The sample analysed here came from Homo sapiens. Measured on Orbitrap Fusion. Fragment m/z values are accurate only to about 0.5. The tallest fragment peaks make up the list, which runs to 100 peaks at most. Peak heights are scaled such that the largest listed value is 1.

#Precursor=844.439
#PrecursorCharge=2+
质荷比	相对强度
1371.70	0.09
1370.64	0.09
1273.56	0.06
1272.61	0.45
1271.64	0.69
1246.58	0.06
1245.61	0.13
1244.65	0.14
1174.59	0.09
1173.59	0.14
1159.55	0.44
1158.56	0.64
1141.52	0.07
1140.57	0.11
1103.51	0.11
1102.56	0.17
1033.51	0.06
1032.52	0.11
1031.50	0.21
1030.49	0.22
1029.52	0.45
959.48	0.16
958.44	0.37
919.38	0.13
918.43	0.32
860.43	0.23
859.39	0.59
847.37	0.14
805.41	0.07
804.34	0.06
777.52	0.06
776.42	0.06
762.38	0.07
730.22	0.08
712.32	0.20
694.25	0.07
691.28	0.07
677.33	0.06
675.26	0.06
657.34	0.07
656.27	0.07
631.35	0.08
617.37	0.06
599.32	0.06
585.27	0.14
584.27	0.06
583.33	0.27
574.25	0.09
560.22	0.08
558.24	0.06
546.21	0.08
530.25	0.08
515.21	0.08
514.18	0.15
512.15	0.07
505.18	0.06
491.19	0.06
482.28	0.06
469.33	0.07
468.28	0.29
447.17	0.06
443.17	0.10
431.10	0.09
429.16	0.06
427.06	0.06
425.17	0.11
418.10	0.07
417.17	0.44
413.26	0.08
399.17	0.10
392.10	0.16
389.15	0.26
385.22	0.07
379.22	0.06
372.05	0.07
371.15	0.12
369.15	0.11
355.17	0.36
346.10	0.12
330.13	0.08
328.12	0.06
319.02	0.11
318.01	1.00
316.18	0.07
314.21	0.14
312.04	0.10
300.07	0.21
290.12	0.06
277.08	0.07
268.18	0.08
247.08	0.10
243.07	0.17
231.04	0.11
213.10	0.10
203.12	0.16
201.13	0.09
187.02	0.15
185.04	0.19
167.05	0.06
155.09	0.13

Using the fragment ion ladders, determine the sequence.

The precursor ion (m/z 844.439, charge 2+) has a neutral mass of 1686.863 Da.

y ladder as read from the C-terminus, with water plus a proton (19.018) as the base:
y(n) 155.09: +136.07 = a stretch of undetermined residues
y(n) 268.18: +113.09 = L/I
y(n) 355.17: +86.99 = S
y(n) 468.28: +113.11 = L/I
y(n) 583.33: +115.05 = D
y(n) 712.32: +128.99 = E
y(n) 859.39: +147.07 = F
y(n) 958.44: +99.05 = V
y(n) 1029.52: +71.08 = A
y(n) 1158.56: +129.04 = E
y(n) 1271.64: +113.08 = L/I
y(n) 1370.64: +99.00 = V
MH+ - last y ion: 317.23 = a mass that would fit M + W

The b ladder begins at 1.007 (a proton) and is read from the N-terminus:
b(n) 187.02: +186.01 = a mass that would fit W, or A + D, or E + G, or S + V
b(n) 318.01: +130.99 = M
b(n) 417.17: +99.16 = V
b(n) 530.25: +113.08 = L/I
b(n) 730.22: +199.97 = a mass that would fit A + E, or L/I + S, or T + V

Sequence with mass gaps: (186.01 Da)MVLEAVFEDLSL(136.07 Da). I and L are not distinguished.

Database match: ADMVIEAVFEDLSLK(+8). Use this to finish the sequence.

The gap of 186.01 is AD, calculated 186.064.
The gap of 136.07 is K(+8), calculated 136.109.
Whole peptide: calculated 1686.863 Da, measured 1686.863.

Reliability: 99%
Ion assignments:
y1	155.09
y2	268.18
y3	355.17
y4	468.28
y5	583.33
y6	712.32
y7	859.39
y8	958.44
y9	1029.52
y10	1158.56
y11	1271.64
y12	1370.64
b2	187.02
b3	318.01
b4	417.17
b5	530.25
b7	730.22
y6-H2O	694.25
y10-H2O	1140.57
b3-H2O	300.07
b4-H2O	399.17
b5-H2O	512.15
a3	290.12
a4	389.15
a6	631.35
b4+i	418.10
y4+i	469.33
y5+i	584.27
y7+i	860.43
y8+i	959.48
y9+i	1030.49
y10+i	1159.55
y11+i	1272.61
y12+i	1371.70